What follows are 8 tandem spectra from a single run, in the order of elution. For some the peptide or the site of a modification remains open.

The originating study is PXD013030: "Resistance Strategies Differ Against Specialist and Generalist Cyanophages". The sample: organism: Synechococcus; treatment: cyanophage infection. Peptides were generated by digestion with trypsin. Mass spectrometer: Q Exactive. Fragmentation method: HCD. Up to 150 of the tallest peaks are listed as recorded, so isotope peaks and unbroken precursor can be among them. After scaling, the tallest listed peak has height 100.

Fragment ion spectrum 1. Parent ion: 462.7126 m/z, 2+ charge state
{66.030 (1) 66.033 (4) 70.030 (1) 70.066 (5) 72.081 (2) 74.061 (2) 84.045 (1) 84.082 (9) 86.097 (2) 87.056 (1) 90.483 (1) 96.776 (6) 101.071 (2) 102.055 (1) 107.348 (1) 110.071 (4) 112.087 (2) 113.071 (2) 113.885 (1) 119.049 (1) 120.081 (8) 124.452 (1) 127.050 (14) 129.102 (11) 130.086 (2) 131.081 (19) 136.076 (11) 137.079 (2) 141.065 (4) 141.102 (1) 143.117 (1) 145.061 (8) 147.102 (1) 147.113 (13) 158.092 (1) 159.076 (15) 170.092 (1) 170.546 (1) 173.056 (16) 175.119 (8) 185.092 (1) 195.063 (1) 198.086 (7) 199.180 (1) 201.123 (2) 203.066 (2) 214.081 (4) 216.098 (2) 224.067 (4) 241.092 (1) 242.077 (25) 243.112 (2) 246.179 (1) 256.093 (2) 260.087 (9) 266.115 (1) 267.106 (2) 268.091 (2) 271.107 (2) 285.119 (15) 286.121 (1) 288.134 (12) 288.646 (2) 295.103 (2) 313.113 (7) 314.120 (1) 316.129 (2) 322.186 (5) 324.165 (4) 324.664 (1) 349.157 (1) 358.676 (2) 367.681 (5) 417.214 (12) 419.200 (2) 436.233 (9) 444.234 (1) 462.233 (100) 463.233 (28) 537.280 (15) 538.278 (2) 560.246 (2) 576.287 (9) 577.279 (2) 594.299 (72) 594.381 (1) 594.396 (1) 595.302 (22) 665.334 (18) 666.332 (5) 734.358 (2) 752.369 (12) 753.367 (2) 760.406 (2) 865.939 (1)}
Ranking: no reliable match
Measured neutral mass: 923.411 Da

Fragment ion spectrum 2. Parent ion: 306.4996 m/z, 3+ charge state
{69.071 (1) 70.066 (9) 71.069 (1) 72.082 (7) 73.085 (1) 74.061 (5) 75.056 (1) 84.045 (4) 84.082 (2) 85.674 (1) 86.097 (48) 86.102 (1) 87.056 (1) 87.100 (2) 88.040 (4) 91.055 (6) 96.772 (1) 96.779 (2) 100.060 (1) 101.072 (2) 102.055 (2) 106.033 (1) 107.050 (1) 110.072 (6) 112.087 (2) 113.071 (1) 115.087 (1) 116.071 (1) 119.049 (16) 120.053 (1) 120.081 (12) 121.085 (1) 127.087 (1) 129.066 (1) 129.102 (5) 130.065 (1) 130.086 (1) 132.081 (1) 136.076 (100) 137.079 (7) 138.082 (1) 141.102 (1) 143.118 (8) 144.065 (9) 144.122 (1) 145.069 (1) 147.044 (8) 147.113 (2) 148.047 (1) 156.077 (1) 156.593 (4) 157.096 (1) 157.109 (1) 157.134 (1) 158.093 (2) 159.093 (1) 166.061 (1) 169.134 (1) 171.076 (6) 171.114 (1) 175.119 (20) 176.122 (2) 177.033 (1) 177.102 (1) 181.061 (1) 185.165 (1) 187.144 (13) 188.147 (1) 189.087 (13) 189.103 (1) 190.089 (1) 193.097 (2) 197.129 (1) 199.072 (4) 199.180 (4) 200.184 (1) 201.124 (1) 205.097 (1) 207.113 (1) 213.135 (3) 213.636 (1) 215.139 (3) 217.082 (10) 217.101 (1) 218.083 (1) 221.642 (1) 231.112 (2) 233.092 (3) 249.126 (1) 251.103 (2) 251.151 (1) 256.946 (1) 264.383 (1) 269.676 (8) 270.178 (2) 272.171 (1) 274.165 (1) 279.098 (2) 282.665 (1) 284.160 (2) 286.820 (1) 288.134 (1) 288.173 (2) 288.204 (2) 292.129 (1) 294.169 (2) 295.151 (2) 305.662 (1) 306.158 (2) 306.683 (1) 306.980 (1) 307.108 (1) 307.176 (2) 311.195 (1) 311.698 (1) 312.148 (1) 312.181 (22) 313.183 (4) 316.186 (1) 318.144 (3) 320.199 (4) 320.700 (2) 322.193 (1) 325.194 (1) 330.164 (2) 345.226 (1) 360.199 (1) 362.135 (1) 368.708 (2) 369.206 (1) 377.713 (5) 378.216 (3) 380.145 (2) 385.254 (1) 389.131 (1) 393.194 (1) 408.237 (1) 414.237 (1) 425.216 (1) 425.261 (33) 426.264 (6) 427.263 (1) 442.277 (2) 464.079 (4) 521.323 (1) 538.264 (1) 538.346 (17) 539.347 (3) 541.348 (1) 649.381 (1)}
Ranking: unknown
Measured neutral mass: 916.477 Da

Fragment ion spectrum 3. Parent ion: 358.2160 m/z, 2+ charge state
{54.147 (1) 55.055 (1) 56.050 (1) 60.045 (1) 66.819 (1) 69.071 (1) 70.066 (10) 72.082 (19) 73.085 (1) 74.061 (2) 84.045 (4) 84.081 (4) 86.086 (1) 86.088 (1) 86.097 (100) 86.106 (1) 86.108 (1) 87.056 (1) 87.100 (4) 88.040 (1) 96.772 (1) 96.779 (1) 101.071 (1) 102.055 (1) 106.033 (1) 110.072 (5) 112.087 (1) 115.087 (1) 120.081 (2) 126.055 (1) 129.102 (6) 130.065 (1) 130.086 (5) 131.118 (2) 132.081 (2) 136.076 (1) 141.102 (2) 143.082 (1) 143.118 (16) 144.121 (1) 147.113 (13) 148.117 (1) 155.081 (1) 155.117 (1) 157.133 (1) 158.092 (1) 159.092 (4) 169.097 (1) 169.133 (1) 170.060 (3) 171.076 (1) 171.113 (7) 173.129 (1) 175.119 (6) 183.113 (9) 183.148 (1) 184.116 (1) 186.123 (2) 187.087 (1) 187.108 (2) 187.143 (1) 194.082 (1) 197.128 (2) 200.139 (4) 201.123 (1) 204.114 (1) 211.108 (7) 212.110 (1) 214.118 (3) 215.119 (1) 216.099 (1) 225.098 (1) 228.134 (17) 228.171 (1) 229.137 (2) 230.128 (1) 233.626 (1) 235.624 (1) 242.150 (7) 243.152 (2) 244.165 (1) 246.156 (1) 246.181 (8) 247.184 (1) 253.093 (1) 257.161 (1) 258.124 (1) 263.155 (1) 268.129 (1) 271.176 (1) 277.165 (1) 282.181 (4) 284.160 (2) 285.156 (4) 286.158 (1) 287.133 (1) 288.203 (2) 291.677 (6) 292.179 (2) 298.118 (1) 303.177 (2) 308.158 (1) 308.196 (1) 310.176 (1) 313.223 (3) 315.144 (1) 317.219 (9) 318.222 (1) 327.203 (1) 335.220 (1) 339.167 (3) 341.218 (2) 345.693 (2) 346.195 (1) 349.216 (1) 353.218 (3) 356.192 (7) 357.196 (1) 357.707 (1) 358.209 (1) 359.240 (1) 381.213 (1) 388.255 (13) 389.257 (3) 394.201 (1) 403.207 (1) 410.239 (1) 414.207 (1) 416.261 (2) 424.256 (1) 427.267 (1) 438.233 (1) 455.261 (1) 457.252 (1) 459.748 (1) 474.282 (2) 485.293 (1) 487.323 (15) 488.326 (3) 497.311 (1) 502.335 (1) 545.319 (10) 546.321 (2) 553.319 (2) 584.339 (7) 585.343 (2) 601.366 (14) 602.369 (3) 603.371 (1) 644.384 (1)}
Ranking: no confident match
Measured neutral mass: 714.417 Da

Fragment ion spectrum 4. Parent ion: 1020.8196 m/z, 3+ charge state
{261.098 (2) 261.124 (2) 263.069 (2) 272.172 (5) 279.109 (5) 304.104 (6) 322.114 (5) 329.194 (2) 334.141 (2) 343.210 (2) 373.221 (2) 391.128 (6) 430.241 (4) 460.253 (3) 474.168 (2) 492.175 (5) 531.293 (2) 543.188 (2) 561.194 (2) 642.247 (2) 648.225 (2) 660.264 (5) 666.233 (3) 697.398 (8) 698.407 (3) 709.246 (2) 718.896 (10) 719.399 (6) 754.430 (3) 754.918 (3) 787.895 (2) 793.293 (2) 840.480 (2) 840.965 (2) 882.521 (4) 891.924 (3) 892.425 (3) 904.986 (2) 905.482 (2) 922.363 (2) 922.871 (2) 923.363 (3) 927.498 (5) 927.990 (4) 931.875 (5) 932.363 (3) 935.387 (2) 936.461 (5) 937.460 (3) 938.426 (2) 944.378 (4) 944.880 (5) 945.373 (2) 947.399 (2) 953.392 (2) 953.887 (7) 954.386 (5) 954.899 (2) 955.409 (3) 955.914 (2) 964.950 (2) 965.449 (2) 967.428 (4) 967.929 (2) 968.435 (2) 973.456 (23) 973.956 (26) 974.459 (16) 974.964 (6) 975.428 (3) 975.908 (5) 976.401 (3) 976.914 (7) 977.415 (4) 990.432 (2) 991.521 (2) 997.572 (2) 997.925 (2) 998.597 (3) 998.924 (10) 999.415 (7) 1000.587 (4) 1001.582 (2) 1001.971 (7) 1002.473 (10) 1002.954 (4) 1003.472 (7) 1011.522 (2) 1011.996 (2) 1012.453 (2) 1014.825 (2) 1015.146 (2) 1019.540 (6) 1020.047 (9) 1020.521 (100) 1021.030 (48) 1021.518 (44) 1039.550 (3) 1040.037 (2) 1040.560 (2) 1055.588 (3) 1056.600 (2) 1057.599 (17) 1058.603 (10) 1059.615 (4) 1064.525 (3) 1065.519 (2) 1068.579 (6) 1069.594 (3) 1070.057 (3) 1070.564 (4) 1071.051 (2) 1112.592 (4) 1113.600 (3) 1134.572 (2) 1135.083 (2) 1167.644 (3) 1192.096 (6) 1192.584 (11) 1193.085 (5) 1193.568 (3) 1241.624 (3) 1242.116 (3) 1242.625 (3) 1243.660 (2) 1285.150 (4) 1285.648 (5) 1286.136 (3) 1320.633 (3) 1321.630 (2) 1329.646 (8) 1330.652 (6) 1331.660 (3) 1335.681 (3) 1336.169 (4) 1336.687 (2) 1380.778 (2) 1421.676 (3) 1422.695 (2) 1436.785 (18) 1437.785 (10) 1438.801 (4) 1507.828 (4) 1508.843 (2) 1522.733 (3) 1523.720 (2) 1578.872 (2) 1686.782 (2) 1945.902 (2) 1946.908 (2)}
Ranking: no confident match
Measured neutral mass: 3059.437 Da

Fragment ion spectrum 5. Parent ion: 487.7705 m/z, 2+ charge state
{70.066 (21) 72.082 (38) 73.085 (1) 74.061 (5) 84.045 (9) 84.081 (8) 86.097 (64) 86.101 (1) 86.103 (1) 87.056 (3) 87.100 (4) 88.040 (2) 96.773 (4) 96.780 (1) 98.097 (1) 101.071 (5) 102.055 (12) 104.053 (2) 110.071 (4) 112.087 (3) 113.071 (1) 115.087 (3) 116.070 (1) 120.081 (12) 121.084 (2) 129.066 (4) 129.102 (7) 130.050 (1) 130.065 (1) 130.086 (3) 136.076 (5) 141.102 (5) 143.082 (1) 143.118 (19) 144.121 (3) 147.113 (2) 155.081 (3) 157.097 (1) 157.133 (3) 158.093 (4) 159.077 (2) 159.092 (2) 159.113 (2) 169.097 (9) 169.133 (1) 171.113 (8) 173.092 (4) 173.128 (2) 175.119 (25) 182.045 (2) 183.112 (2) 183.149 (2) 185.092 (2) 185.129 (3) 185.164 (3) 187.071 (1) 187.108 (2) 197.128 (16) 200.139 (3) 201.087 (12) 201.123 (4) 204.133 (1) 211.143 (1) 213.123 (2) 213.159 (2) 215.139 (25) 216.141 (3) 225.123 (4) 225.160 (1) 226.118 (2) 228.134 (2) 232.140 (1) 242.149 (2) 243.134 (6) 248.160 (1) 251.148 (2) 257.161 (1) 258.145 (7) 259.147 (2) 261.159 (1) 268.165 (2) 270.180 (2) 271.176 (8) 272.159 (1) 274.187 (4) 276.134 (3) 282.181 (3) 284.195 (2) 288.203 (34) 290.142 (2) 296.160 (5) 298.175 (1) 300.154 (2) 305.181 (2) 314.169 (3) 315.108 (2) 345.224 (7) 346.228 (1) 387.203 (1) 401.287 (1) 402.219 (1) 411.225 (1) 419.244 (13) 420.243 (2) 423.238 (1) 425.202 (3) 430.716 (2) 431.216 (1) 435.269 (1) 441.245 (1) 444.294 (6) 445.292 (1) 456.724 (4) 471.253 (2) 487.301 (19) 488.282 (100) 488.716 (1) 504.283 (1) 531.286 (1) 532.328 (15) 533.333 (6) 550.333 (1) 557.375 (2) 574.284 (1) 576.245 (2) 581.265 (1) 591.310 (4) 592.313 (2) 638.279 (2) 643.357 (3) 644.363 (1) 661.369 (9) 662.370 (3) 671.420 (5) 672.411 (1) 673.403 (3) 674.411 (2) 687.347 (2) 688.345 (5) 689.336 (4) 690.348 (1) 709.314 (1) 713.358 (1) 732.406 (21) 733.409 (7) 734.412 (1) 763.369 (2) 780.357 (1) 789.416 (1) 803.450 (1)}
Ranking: unknown
Measured neutral mass: 973.526 Da

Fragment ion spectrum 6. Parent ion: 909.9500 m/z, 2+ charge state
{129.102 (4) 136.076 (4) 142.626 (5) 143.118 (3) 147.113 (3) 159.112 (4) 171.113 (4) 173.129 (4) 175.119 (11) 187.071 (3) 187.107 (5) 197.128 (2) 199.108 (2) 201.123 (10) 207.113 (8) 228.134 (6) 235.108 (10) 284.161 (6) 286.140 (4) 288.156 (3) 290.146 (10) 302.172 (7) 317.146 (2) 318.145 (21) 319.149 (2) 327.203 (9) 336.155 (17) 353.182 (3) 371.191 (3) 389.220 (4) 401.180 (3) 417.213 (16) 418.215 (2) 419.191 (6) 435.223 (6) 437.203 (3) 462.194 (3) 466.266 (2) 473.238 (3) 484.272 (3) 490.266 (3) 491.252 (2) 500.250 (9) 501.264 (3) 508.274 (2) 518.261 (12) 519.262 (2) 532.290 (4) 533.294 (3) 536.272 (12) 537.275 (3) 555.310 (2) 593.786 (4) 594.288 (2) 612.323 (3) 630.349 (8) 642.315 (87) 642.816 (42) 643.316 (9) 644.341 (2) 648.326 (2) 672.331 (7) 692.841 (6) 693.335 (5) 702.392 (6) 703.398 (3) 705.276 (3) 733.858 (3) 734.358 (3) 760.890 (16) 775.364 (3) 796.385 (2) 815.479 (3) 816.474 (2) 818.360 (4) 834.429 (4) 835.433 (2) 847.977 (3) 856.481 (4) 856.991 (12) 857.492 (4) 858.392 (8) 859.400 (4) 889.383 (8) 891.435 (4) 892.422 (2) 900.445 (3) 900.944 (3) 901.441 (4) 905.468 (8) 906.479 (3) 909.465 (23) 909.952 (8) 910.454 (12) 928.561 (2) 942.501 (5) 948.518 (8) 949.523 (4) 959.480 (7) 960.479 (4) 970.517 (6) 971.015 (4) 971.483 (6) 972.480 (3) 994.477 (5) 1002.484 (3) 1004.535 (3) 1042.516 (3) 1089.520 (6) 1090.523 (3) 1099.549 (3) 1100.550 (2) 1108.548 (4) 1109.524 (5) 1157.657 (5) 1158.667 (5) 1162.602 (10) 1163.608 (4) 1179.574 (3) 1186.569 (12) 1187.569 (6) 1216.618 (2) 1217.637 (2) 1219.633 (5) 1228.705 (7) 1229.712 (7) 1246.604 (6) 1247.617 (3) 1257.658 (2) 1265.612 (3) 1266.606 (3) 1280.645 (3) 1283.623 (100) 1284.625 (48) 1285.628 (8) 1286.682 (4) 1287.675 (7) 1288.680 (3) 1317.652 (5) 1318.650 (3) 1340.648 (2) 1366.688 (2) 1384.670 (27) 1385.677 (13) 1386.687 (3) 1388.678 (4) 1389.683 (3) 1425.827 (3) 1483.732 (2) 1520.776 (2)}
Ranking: not identified
Measured neutral mass: 1817.885 Da

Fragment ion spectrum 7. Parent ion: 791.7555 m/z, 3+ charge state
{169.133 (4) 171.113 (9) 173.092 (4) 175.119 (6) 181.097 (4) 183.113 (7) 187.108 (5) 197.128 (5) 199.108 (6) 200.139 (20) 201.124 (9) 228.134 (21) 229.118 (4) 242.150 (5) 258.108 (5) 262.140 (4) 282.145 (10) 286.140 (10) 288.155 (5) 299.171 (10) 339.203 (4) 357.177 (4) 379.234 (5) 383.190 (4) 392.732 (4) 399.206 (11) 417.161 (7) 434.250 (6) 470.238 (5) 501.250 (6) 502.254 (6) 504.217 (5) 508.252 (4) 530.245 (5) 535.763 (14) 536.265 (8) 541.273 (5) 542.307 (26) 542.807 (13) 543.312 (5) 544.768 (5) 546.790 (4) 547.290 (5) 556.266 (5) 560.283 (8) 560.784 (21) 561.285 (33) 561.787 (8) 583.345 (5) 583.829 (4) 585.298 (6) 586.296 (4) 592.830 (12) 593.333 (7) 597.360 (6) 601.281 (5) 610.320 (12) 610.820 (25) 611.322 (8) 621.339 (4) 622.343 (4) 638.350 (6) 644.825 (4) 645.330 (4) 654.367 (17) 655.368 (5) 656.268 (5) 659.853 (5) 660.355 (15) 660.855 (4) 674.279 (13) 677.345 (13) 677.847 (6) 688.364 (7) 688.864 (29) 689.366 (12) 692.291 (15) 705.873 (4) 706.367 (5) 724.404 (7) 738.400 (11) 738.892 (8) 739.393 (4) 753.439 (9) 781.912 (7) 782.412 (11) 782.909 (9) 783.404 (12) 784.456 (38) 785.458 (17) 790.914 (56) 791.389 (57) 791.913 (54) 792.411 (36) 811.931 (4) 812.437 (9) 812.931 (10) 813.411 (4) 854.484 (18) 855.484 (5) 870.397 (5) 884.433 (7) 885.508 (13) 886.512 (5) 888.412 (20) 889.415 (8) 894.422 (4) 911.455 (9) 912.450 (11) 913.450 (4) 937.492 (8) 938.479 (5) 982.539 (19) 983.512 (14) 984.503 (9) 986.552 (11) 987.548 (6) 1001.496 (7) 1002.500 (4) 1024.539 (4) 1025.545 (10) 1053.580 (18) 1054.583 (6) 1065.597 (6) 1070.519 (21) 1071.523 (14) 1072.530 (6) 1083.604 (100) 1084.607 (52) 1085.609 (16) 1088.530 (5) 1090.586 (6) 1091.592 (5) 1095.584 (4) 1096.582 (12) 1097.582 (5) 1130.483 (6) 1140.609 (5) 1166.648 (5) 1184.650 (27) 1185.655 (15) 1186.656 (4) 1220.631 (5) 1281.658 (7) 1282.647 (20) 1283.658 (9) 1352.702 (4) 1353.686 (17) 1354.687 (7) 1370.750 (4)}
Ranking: no reliable match
Measured neutral mass: 2372.245 Da

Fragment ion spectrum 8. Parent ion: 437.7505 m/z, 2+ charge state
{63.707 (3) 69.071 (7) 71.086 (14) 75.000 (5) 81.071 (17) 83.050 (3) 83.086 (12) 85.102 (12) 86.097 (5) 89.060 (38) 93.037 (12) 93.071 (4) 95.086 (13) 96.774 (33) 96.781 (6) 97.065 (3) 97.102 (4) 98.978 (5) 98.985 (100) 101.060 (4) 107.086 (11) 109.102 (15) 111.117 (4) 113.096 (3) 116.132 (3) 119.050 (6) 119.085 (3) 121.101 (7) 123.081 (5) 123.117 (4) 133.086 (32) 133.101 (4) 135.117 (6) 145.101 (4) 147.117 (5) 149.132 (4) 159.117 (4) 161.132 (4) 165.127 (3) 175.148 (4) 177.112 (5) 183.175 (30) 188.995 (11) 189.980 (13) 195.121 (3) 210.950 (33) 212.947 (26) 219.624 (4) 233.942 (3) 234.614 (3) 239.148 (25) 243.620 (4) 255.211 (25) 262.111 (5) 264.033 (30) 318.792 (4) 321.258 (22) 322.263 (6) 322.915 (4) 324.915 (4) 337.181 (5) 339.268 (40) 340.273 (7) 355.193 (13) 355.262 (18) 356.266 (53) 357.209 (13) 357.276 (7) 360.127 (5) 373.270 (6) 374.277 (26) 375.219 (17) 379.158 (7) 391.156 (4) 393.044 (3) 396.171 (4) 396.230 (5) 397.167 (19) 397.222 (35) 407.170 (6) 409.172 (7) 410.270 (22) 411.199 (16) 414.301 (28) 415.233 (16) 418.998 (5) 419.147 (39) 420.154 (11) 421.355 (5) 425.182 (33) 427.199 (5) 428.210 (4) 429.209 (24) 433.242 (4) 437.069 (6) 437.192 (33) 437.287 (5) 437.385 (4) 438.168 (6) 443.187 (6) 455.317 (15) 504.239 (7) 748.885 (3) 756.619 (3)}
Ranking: no reliable match
Measured neutral mass: 873.486 Da